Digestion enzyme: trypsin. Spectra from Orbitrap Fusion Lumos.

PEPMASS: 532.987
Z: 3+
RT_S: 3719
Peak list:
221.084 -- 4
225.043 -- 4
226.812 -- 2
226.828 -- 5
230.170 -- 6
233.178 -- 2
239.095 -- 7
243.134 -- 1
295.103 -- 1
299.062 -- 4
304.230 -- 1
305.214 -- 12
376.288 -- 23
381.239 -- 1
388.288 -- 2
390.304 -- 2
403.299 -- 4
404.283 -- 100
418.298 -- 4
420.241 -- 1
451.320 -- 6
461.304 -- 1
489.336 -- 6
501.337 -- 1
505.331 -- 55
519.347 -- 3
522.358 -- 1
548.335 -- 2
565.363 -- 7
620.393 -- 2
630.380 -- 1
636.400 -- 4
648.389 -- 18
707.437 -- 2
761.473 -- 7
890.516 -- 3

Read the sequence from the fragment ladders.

In neutral form, the 3+ precursor at m/z 532.987 has a mass of 1595.939 Da.

y-ion ladder, read starting at the C-terminus, from H2O plus a proton (19.018):
y1 451.320: +432.302 = K(+304.21)
y2 565.363: +114.043 = N
y3 636.400: +71.037 = A
y4 707.437: +71.037 = A
Intact peptide (MH+) less the final y ion: 889.51 = a stretch of undetermined residues

For the b series, read from the N-terminus and start from a proton (1.007):
b1 418.298: +417.291 = L/I with the terminal +304.21
b2 519.347: +101.049 = T
b3 648.389: +129.042 = E
b4 761.473: +113.084 = L/I
b5 890.516: +129.043 = E

The matching sequence is (tmtpro)-ITELEAANK(tmtpro), which has a calculated mass of 1595.938 Da. The ladders do not distinguish L from I.

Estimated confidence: very high
Annotated peaks: {"y1": 451.320, "y2": 565.363, "y3": 636.400, "y4": 707.437, "b1": 418.298, "b2": 519.347, "b3": 648.389, "b4": 761.473, "b5": 890.516, "y2-NH3": 548.335, "b2-H2O": 501.337, "b3-H2O": 630.380, "a1": 390.304, "a3": 620.393, "intact tag": 305.214}